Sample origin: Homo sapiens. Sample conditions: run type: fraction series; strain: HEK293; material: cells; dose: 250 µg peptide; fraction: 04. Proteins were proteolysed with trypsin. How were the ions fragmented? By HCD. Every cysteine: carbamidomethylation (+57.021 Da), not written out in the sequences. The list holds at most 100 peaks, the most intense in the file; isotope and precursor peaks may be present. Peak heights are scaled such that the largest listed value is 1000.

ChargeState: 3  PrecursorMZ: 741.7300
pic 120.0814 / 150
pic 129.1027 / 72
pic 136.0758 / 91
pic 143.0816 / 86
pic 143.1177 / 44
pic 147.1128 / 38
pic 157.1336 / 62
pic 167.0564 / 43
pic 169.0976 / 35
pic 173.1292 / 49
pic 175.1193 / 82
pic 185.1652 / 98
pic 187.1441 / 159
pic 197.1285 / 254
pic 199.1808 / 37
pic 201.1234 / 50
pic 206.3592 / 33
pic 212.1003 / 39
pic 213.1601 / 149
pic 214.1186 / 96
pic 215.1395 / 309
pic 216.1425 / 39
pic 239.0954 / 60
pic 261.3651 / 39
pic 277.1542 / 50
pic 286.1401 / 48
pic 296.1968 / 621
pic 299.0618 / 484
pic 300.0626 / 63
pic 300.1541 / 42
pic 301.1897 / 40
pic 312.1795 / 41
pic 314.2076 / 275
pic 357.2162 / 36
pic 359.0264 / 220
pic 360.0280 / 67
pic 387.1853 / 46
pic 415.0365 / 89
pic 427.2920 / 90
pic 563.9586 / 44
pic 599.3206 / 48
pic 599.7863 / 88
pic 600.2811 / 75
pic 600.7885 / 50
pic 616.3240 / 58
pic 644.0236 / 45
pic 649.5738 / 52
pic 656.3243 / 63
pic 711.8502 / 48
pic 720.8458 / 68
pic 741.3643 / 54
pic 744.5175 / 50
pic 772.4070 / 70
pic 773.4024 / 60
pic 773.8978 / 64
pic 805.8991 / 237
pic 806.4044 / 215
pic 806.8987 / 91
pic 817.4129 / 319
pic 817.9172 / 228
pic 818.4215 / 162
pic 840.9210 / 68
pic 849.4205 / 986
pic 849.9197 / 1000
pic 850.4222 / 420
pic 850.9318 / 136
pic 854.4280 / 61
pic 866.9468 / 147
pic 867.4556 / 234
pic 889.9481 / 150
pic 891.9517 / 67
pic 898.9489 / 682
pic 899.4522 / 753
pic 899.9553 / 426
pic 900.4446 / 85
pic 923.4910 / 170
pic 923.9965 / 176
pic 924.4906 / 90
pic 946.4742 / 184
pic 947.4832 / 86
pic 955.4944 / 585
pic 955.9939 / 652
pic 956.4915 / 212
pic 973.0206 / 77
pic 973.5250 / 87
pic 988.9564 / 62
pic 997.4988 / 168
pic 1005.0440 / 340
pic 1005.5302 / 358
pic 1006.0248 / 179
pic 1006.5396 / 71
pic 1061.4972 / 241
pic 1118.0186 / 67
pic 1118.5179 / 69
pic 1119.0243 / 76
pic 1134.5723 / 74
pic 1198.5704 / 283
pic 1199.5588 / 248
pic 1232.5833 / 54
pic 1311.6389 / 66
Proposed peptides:
- LTVLVSGLEIHDSSSLLM[+15.9949]HR (prob. 0.99)
Modifications: oxidation on M18
Share of listed intensity explained: 67%
Precursor neutral mass: 2222.168 Da
Order not shown by the fragments: L1-T2, G7-L8, S15-M18
Explained peaks:
mz,ion
175.12,y1
312.18,y2
772.41,y6
946.47,y8
1061.50,y9
1198.57,y10
599.79,y10++
1311.64,y11
656.32,y11++
720.85,y12++
805.90,y14++
849.42,y15++
898.95,y16++
955.49,y17++
1005.04,y18++
215.14,b2
314.21,b3
427.29,b4
1134.57,y10-CH4SO
711.85,y12-H2O++
773.90,y14-CH4SO++
840.92,y15-NH3++
889.95,y16-H2O++
923.49,y17-CH4SO++
197.13,b2-H2O
296.20,b3-H2O
187.14,a2
173.13,TV-CO internal
185.17,VL-CO internal
201.12,TV internal
213.16,VL internal
300.15,GLE internal
357.22,LVSG internal
387.19,SGLE internal
216.14,b2 isotope
806.40,y14++ isotope
806.90,y14++ 2nd isotope
849.92,y15++ isotope
850.42,y15++ 2nd isotope
899.45,y16++ isotope
899.96,y16++ 2nd isotope
924.00,y17-CH4SO++ isotope
924.49,y17-CH4SO++ 2nd isotope
947.48,y8 isotope
955.99,y17++ isotope
956.49,y17++ 2nd isotope